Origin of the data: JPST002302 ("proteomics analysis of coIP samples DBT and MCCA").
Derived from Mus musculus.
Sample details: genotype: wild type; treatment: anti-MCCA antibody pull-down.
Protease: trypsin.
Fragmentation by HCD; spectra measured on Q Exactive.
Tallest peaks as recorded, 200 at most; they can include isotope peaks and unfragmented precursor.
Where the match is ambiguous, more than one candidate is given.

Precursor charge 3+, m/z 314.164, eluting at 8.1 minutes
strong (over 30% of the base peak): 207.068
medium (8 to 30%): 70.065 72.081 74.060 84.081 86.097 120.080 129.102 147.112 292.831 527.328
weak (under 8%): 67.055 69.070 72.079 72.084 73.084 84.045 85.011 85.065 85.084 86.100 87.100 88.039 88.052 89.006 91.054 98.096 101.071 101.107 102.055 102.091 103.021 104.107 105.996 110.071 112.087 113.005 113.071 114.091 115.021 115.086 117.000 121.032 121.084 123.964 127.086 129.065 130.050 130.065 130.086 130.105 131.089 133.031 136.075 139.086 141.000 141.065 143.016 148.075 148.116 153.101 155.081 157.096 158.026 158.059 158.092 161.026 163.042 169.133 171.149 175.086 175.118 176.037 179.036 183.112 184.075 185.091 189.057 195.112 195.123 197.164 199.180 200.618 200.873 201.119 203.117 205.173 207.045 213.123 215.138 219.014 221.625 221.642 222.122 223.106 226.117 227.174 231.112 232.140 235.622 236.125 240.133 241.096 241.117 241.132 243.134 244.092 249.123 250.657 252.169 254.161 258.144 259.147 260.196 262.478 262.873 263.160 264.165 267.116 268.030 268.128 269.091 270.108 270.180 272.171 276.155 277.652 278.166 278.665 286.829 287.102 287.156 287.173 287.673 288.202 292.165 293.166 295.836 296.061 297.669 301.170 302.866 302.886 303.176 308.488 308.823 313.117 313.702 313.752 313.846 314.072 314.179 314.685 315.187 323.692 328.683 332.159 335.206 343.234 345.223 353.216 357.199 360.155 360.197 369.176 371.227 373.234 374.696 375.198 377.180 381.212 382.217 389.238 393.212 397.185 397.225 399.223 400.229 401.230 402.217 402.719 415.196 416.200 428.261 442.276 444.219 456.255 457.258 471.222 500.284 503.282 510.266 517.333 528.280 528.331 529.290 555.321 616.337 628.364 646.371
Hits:
#1 M(ox)FEKLEK 0.90
Explained intensity: 32%
Bonds covered: 6 of 6
Source protein: Trifunctional enzyme subunit alpha, mitochondrial (Hadha, Q8BMS1)
Protein's organism: Mus musculus
Observed mass: 939.470 Da
Order not shown by the fragments: none
Identified fragments: 86.10 Imm-L/I, 84.08 Imm-K-NH3, 129.10 y1-H2O, 74.06 y1^2, 292.83 precursor-CH4SO^3, 120.08 Imm-F, 147.11 y1, 258.14 y2-H2O, 130.09 y1-NH3, 293.17 precursor-CH4SO^3 iso1, 102.06 Imm-E, 84.05 Imm-E-H2O, 276.16 y2, 389.24 y3, 360.16 b3-CH4SO, 195.12 y3^2, 87.10 Imm-L/I iso1, 101.11 Imm-K, 250.66 y4-NH3^2, 259.15 y2-H2O iso1, 517.33 y4, 371.23 y3-H2O, 397.23 y6^2, 267.12 a2, 121.08 Imm-F iso1, 323.69 y5^2, 628.36 y5-H2O, 646.37 y5, 85.08 Imm-K-NH3 iso1, 308.49 precursor-NH3^3, 231.11 b2-CH4SO, 131.09 y1-NH3 iso1, 148.12 y1 iso1